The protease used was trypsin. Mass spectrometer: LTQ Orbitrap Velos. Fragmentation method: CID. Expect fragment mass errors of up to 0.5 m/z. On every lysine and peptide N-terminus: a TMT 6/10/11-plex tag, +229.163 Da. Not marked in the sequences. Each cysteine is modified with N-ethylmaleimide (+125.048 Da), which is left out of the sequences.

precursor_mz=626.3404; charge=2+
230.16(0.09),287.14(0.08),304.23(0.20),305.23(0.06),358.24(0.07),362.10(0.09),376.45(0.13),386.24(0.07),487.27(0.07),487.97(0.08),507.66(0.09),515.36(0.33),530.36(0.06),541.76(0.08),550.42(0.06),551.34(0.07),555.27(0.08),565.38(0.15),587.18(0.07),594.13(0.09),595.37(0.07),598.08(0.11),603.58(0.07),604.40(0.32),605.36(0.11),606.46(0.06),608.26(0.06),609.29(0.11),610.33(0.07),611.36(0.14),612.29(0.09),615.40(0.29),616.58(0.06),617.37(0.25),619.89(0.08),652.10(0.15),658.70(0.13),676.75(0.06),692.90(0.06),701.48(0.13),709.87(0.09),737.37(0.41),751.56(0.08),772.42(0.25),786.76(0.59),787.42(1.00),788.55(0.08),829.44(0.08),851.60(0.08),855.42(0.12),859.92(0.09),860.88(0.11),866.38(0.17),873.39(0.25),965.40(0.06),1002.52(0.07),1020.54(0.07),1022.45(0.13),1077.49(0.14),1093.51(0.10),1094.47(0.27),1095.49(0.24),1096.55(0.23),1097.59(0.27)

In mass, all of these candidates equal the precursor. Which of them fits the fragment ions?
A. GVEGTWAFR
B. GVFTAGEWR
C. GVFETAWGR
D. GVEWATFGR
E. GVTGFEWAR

GVEWATFGR, listed as D.

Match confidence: very strong
Fragment matches: 287.14 b1, 358.24 a2, 362.10 y3-NH3, 386.24 b2, 487.27 a3, 515.36 b3, 551.34 y5, 617.37 parent-H2O^2, 701.48 b4, 737.37 y6, 772.42 b5, 855.42 b6-H2O, 866.38 y7, 873.39 b6, 965.40 y8, 1002.52 b7-H2O, 1020.54 b7, 1077.49 b8